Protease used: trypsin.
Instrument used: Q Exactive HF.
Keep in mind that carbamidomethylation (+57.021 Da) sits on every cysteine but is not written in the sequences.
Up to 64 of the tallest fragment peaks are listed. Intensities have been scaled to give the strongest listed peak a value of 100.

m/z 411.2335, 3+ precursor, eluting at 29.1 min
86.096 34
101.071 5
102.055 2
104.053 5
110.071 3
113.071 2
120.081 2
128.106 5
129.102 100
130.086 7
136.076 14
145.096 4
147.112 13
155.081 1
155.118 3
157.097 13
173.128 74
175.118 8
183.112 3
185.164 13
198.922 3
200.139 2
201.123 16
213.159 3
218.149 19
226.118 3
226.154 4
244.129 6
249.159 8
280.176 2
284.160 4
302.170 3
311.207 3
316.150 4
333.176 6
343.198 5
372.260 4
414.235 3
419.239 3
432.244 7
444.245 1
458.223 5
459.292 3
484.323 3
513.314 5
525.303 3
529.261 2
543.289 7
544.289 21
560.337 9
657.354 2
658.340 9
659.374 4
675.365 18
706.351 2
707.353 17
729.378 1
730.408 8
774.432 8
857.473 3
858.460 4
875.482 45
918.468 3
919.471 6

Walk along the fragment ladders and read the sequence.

The precursor's neutral mass is 1230.679 Da, given m/z 411.2335 and charge 3+.

Reading the y ions from the C-terminus, with water plus a proton (19.018) as the start:
y1 147.112: +128.094 = K
y2 218.149: +71.037 = A
y3 333.176: +115.027 = D
y4 432.244: +99.068 = V
y5 560.337: +128.093 = K
y6 675.365: +115.028 = D
y7 774.432: +99.067 = V
y8 875.482: +101.050 = T
Subtracting the last y ion from MH+: 356.20 = an unread stretch

Together the steps give [gap 356.20]TVDKVDAK, with each open stretch written as its mass.

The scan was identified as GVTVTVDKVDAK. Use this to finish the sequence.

356.20 = GVTV (calculated 356.206)
Calculated mass 1230.682 Da; observed 1230.679 Da.

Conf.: 0.99
Ion assignments:
129.10,a2
130.09,y1-NH3
147.11,y1
157.10,b2
200.14,y2-H2O
201.12,y2-NH3
218.15,y2
244.13,DK internal
284.16,TVT-H2O internal
302.17,TVT internal
316.15,y3-NH3
333.18,y3
343.20,VDK internal
414.24,y4-H2O
432.24,y4
444.25,TVDK internal
458.22,DKVD internal
543.29,b11^2
560.34,y5
657.35,y6-H2O
658.34,y6-NH3
675.37,y6
774.43,y7
857.47,y8-H2O
858.46,y8-NH3
875.48,y8